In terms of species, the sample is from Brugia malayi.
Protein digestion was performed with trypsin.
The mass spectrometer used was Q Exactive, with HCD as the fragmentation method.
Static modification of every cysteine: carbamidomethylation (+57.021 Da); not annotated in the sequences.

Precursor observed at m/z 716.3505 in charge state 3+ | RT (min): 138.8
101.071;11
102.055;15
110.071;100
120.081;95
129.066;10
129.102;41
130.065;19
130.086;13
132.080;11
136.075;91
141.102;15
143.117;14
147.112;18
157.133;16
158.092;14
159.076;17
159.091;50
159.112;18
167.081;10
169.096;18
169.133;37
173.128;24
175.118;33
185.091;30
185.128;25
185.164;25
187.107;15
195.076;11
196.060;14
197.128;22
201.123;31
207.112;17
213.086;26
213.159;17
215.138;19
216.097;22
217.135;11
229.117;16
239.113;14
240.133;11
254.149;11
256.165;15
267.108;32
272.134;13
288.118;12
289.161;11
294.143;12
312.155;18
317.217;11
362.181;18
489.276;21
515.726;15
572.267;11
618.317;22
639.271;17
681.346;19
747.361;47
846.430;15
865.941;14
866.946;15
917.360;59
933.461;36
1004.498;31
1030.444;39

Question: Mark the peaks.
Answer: 175.118 = y1 +R, 289.161 = y2 +N, 489.276 = y4 +SL, 618.317 = y5 +E, 747.361 = y6 +E, 846.430 = y7 +V, 933.461 = y8 +S, 1004.498 = y9 +A, 267.108 = b2 +HE, 639.271 = b6, 917.360 = b8 +YD, 1030.444 = b9 +L, 515.726 = b9++, 572.267 = b10++ +L, 158.092 = y1-NH3, 272.134 = y2-NH3, 362.181 = b3-H2O, 239.113 = a2, 157.133 = int(LA-CO), 159.076 = int(AS), 159.112 = int(SV-CO), 169.096 = int(SV-H2O), 173.128 = int(SL-CO), 185.128 = int(LA), 187.107 = int(SV), 201.123 = int(SL), 229.117 = int(ID), 102.055 = immonium E, 110.071 = immonium H, 136.075 = immonium Y

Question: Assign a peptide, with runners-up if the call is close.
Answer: HEIDSGYDLLASVEESLNR
Chance of being right: 0.90

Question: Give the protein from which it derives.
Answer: Glutamate dehydrogenase (bma-gdh-1.2, A0A0K0JY49), residues 432 to 450.

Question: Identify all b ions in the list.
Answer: b2, b6, b8, b9 and b10.

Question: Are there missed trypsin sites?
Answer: Zero missed sites.

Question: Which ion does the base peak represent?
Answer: That peak, m/z 110.071, is immonium H: the immonium ion of histidine.